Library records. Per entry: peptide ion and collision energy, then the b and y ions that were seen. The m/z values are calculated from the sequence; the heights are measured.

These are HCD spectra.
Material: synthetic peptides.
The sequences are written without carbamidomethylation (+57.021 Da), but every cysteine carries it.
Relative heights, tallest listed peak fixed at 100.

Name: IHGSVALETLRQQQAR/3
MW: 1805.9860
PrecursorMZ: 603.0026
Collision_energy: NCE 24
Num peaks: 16
175.12 1 y1
251.15 34 b2
308.17 2 b3
395.20 1 b4
494.27 1 b5
500.79 2 y8 2+
565.31 64 y9 2+
565.31 64 b6
621.85 1 y10 2+
657.37 5 y11 2+
706.90 3 y12 2+
750.42 7 y13 2+
778.93 100 y14 2+
807.44 1 b8
816.94 1 b15 2+
847.46 2 y15 2+

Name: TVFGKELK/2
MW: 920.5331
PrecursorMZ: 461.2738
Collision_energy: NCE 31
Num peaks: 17
147.11 10 y1
201.12 47 b2
259.17 1 y4 2+
260.20 15 y2
287.68 1 y5 2+
348.19 1 b3
361.22 32 y6 2+
389.24 7 y3
405.21 1 b4
410.75 8 y7 2+
517.33 4 y4
533.31 1 b5
574.36 24 y5
662.35 4 b6
721.42 100 y6
775.43 1 b7
820.49 3 y7

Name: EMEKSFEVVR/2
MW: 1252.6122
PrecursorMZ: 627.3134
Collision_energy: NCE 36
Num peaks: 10
175.12 42 y1
261.09 12 b2
274.19 4 y2
373.26 13 y3
432.75 6 y7 2+
502.30 11 y4
649.37 28 y5
736.40 100 y6
864.49 36 y7
993.54 32 y8

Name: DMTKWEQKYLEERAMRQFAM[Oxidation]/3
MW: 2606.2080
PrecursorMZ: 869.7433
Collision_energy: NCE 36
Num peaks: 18
166.05 29 y1
237.09 16 y2
247.07 100 b2
348.12 42 b3
476.22 12 b4
513.75 8 y8 2+
578.27 29 y9 2+
662.30 28 b5
699.34 9 y11 2+
780.87 11 y12 2+
791.37 11 b12 2+
844.92 14 y13 2+
908.95 18 y14 2+
973.47 41 y15 2+
1026.50 32 y8
1066.51 44 y16 2+
1130.55 11 y17 2+
1181.08 7 y18 2+